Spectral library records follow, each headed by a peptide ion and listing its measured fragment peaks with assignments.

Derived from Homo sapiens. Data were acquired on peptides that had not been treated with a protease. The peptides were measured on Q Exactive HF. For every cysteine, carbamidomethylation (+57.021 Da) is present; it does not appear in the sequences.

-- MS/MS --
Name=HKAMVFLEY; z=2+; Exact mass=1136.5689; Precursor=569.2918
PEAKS
83.70 ; intensité 151
83.71 ; intensité 575
83.72 ; intensité 329
84.05 ; intensité 106 = imm. E-H2O
84.08 ; intensité 95 = imm. K-NH3
86.10 ; intensité 867 = imm. L/I
102.06 ; intensité 102 = imm. E
105.19 ; intensité 100
110.07 ; intensité 260 = imm. H
120.08 ; intensité 658 = imm. F
129.10 ; intensité 130
130.77 ; intensité 196
130.78 ; intensité 178
130.80 ; intensité 669
130.81 ; intensité 316
136.08 ; intensité 448 = imm. Y
159.09 ; intensité 149
165.05 ; intensité 247
166.09 ; intensité 93
182.08 ; intensité 546 = y1
188.07 ; intensité 237
205.10 ; intensité 153
215.14 ; intensité 164 = internal-LE-CO
233.17 ; intensité 152 = internal-FL-CO
243.13 ; intensité 268 = internal-LE
247.11 ; intensité 209
261.16 ; intensité 129 = internal-FL
293.11 ; intensité 999 = y2-H2O
326.70 ; intensité 123
414.23 ; intensité 179 = b7++
464.76 ; intensité 99
567.31 ; intensité 205 = b5
680.39 ; intensité 109
686.38 ; intensité 280 = a6
714.38 ; intensité 499 = b6
781.44 ; intensité 117
799.47 ; intensité 684
827.46 ; intensité 441 = b7
843.42 ; intensité 196
956.50 ; intensité 119 = b8
Est. probability: 99%